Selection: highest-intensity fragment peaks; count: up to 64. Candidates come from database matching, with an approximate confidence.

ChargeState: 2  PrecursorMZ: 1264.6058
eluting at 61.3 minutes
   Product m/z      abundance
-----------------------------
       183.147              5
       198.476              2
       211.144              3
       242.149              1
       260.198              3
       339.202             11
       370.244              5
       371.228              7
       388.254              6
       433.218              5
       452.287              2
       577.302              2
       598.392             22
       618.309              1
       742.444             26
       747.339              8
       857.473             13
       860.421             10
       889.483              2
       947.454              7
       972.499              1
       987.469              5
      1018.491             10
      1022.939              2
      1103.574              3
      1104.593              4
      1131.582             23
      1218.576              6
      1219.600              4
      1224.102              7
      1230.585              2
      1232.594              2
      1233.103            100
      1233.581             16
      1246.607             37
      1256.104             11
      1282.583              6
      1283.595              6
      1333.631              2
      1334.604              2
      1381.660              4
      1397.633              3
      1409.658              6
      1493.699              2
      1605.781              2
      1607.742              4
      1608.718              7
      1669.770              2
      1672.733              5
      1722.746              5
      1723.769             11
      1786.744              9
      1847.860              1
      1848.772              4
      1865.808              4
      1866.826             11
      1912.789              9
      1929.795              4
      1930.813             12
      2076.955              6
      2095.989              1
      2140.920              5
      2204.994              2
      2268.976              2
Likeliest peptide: RFEGQELSAIDYM(ox)DDGSPIQLK
How sure: high
Modified residues: oxidation on M13; Monoisotopic mass: 2527.1901 Da; Matched intensity: 58%; Taxon: Sordaria macrospora; Order not fixed by the main ion series: R1-E3, G4-Q5, G16-S17, P18-I19, L21-K22
Annotation:
1246.607	b11
742.444	y7
1131.582	b10
598.392	y5
857.473	y8
1930.813	b17
339.202	int PIQ
1256.104	p-NH3++
1018.491	b9
860.421	b7
1786.744	b15
1912.789	b17-H2O
747.339	b6
371.228	y3-NH3
947.454	b8
388.254	y3
2076.955	b19-CH4SO
1283.595	y11 13C
1282.583	y11
1409.658	b12
1722.746	b15-CH4SO
2140.920	b19
370.244	y3-H2O
433.218	b3
183.147	int PI-CO
260.198	y2
1397.633	y12
211.144	int PI
452.287	int PIQL
1232.594	p-CH4SO++
1333.631	y12-CH4SO
2204.994	b20-CH4SO
2268.976	b20
1493.699	y13-NH3
242.149	int IQ
972.499	y9
618.309	b5
2095.989	y19

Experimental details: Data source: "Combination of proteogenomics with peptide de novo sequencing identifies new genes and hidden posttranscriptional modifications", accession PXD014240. Sample species: Sordaria macrospora. Experimental condition: strain: R19027 (wild type); genotype: wild type; genome: PRJNA391581; material: mycelium; time: 7 days; medium: BMM liquid medium; method: trypsin digestion, pH 8. Peptides were produced with trypsin as the protease.